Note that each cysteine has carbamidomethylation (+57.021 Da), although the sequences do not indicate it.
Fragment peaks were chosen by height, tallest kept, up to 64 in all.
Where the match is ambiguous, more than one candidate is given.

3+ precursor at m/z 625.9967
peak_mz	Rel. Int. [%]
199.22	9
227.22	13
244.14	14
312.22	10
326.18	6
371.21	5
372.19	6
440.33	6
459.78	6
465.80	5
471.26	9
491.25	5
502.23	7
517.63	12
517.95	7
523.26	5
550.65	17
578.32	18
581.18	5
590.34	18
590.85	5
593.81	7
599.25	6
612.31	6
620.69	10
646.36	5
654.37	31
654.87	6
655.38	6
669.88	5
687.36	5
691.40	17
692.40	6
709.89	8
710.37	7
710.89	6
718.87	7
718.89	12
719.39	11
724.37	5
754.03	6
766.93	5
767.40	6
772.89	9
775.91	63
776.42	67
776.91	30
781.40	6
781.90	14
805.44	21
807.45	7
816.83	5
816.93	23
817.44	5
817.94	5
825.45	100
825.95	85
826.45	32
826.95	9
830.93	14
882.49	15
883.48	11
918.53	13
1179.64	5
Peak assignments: 312.22 (y2 +HR), 578.32 (y4 +EH), 691.40 (y5 +I), 805.44 (y6 +N), 918.53 (y7 +L), 459.78 (y7++), 1179.64 (y9 +NF), 590.34 (y9++), 654.37 (y10++ +Q), 718.89 (y11++ +E), 775.91 (y12++ +N), 517.63 (y12+++), 825.45 (y13++ +V), 550.65 (y13+++), 227.22 (b2 +LI), 326.18 (b3 +V), 440.33 (b4 +N), 709.89 (y11-H2O++), 766.93 (y12-H2O++), 199.22 (a2), 692.40 (y5 isotope)
Ranking:
1. LIVNEQNFLNIEHHR (0.99)
Mods: none
Formula: C83H130N26O24
Monoisotopic mass: 1874.9751 Da
Explained intensity: 44%
Backbone bonds with an ion: 10 of 14
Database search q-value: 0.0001
Taxon: Saccharomyces cerevisiae
Residues whose order the peaks leave open: N7-F8, E12-H13, H14-R15

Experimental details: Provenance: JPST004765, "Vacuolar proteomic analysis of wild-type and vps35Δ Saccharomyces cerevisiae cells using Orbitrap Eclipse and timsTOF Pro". Taxonomy: Saccharomyces cerevisiae. Sample details: strain: BY4741; material: isolated vacuoles; genotype: vps35 deletion; time: stationary phase. Enzyme used for proteolysis: trypsin. The fragment scans are low resolution (about ±0.5 m/z).